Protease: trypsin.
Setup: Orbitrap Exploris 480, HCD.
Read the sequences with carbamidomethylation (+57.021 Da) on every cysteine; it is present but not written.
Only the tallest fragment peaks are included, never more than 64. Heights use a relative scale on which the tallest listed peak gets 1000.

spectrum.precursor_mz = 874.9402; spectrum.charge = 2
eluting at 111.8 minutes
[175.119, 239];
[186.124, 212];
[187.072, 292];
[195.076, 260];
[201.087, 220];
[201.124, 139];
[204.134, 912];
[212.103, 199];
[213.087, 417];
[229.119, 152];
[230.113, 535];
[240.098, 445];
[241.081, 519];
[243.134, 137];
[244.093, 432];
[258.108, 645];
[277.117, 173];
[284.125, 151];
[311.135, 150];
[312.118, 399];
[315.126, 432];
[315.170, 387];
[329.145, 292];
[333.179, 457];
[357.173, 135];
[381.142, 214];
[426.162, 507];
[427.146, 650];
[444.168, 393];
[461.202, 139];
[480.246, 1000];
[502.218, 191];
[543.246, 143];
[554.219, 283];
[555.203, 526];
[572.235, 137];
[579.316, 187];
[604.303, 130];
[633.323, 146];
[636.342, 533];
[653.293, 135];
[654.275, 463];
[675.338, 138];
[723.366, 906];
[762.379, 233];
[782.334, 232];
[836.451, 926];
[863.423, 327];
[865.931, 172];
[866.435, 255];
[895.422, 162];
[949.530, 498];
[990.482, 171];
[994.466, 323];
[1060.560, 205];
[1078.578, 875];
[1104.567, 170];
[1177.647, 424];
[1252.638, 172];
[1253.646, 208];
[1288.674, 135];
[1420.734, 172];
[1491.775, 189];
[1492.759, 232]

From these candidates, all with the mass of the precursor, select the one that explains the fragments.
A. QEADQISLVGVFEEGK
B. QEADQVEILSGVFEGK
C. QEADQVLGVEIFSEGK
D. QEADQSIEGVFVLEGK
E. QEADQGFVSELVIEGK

B (QEADQVEILSGVFEGK).

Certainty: 99%
Labelled peaks: y2-H2O = 186.124, int(AD) = 187.072, int(EA) = 201.087, int(LS) = 201.124, y2 = 204.134, int(VE) = 229.119, a2 = 230.113, b2-H2O = 240.098, b2-NH3 = 241.081, int(EI) = 243.134, int(DQ) = 244.093, b2 = 258.108, int(FE) = 277.117, b3-H2O = 311.135, b3-NH3 = 312.118, y3-H2O = 315.170, b3 = 329.145, y3 = 333.179, b4-H2O = 426.162, b4-NH3 = 427.146, b4 = 444.168, y4 = 480.246, b5-H2O = 554.219, b5-NH3 = 555.203, b5 = 572.235, y5 = 579.316, y6 = 636.342, b6-H2O = 653.293, b6-NH3 = 654.275, y7 = 723.366, b7-H2O = 782.334, y8 = 836.451, precursor-H2O^2 = 865.931, precursor-NH3^2 = 866.435, b8-H2O = 895.422, y9 = 949.530, y10-H2O = 1060.560, y10 = 1078.578, y11 = 1177.647, y12-NH3 = 1288.674, y13 = 1420.734, y14 = 1491.775